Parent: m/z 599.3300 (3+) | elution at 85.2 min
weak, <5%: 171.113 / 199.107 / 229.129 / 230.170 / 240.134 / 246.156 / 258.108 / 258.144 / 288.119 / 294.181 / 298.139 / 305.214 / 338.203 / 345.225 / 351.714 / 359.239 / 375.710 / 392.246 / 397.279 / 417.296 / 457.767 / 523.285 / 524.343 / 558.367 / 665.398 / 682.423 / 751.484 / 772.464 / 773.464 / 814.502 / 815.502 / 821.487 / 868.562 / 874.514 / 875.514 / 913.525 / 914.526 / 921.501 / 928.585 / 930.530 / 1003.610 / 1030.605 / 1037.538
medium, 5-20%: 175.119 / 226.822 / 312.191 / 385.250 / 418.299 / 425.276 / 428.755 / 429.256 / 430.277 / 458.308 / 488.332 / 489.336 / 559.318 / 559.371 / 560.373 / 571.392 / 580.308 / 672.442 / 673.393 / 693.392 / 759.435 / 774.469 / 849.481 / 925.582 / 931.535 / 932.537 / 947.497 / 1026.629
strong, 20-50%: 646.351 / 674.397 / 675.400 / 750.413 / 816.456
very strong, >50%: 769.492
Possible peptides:
- (tmtpro)-SMGLGVMGISEALAR	99%
Formula: C70[13C]7H135N19[15N]2O23S2
Backbone bonds with an ion: 14 of 14
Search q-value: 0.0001
Protein match: Putative UDP-N-acetylglucosamine-2-epimerase NeuC (neuC, Q6MMF3)
Taxon: Bdellovibrio bacteriovorus
Measured neutral mass: 1794.968 Da
Peak labels:
- y1, 175.119
- y2, 246.156
- y3, 359.239
- y4, 430.277
- y5, 559.318
- y6, 646.351
- y7, 759.435
- y8, 816.456
- y9, 947.497
- b1, 392.246
- b2, 523.285
- b3, 580.308
- b4, 693.392
- b5, 750.413
- b6, 849.481
- b8, 1037.538
- y2-NH3, 229.129
- a4, 665.398
- a6, 821.487
- int(GIS-H2O), 240.134
- int(GIS), 258.144
- int(SEA), 288.119
- intact tag, 305.214

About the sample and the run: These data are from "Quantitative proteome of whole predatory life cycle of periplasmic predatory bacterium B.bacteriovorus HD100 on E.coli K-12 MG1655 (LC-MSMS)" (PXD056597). The sample material stems from Bdellovibrio bacteriovorus HD100. Recorded for this sample: strain: HD100 and K-12 MG1655; material: cell pellet; genotype: wild type; medium: Ca/HEPES buffer. Enzyme: trypsin. Mass spectrometer used: Orbitrap Fusion Lumos.